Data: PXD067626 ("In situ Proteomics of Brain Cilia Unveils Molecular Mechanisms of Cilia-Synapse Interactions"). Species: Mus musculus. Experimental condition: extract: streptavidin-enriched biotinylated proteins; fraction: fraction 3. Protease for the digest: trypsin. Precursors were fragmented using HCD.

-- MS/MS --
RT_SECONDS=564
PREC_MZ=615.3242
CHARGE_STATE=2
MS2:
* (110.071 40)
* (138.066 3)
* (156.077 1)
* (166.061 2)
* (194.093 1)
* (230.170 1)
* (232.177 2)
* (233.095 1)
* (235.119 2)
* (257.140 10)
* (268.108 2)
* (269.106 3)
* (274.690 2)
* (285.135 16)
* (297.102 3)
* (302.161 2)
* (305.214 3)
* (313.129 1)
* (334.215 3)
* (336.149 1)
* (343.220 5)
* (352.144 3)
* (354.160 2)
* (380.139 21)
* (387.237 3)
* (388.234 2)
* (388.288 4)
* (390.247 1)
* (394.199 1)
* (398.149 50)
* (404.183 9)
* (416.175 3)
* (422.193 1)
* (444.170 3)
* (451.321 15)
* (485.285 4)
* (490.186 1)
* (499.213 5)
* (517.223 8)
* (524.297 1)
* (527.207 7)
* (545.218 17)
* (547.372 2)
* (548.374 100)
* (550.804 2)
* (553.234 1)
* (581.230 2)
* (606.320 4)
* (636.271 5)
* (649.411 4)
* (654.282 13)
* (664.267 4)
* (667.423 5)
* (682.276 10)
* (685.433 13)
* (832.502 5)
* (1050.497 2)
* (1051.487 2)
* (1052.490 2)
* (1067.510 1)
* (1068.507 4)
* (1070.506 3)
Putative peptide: EMHFHPK(tmtpro) (firm)
PTMs: a TMTpro tag on K7
Molecular formula: C50[13C]7H85N13[15N]2O13S
Backbone bonds with an ion: 6 of 6
Stretches of unproven order: none
Fragment assignments:
451.321 → y1 +K(tmtpro)
548.374 → y2 +P
685.433 → y3 +H
832.502 → y4 +F
485.285 → y5++ +H
550.804 → y6++ +M
398.149 → b3 +EMH
545.218 → b4 +F
682.276 → b5 +H
667.423 → y3-H2O
380.139 → b3-H2O
527.207 → b4-H2O
664.267 → b5-H2O
233.095 → a2
517.223 → a4
654.282 → a5
606.320 → prec-H2O++
235.119 → int(HP)
257.140 → int(HF-CO)
269.106 → int(MH)
285.135 → int(HF)
416.175 → int(MHF)
422.193 → int(HFH)
553.234 → int(MHFH)
110.071 → Imm-H
305.214 → whole tag